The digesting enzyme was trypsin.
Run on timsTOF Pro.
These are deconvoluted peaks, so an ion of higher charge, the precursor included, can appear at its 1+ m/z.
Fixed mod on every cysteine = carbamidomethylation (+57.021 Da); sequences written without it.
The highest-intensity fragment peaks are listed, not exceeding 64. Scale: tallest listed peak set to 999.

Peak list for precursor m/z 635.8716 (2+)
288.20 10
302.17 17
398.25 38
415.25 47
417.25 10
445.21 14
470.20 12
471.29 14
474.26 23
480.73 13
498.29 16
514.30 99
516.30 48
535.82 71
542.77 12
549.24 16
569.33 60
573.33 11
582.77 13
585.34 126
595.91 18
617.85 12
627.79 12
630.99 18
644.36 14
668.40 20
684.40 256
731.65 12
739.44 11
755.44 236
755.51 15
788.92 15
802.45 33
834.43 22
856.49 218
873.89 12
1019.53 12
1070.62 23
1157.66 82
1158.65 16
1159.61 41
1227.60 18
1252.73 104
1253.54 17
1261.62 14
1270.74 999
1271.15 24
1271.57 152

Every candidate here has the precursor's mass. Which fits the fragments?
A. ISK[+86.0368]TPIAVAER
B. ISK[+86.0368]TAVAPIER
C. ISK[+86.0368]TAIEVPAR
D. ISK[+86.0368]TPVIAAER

Answer B: ISK[+86.0368]TAVAPIER. For the b and y ions, the match counts are 8 for A, 11 for B, 8 for C and 7 for D.

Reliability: fairly high
Peak identities: 417.25 -> y3; 514.30 -> y4; 585.34 -> y5; 684.40 -> y6; 755.44 -> y7; 856.49 -> y8; 1070.62 -> y9; 535.82 -> y9++; 1157.66 -> y10; 415.25 -> b3; 516.30 -> b4; 498.29 -> b4-H2O; 569.33 -> b5-H2O; 668.40 -> b6-H2O; 739.44 -> b7-H2O; 1270.74 -> p; 302.17 -> SK[+86.0368] internal